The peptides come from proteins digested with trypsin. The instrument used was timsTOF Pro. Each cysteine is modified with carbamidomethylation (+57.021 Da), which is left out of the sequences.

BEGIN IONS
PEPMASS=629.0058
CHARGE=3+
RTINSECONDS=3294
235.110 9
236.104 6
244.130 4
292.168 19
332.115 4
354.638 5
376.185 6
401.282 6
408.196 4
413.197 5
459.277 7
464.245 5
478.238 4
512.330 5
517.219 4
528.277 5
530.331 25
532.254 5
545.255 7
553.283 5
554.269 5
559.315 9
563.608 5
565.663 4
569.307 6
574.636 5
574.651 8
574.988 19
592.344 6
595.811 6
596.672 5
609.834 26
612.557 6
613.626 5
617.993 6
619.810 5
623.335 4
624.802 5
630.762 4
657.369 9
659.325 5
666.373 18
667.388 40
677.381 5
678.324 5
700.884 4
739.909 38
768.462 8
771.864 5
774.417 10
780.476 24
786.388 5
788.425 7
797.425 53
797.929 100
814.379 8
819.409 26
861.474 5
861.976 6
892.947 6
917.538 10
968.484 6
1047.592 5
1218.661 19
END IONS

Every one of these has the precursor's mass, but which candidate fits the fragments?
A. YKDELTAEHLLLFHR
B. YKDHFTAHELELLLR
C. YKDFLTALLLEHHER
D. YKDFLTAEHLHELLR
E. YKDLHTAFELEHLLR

Option: D; peptide: YKDFLTAEHLHELLR. Count the b and y ions that match: 4 for A, 5 for B, 9 for C, 16 for D and 7 for E.

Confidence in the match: 0.99
Fragment matches:
mz,ion
401.282,y3
530.331,y4
667.388,y5
780.476,y6
917.538,y7
459.277,y7^2
559.315,y9^2
1218.661,y10
609.834,y10^2
666.373,y11^2
739.909,y12^2
797.425,y13^2
861.474,y14^2
574.651,y14^3
292.168,b2
554.269,b4
968.484,b8
657.369,y11-H2O^2
788.425,y13-H2O^2
376.185,b6-NH3^2
623.335,parent-NH3^3
244.130,KD internal
797.929,y13^2 isotope
861.976,y14^2 isotope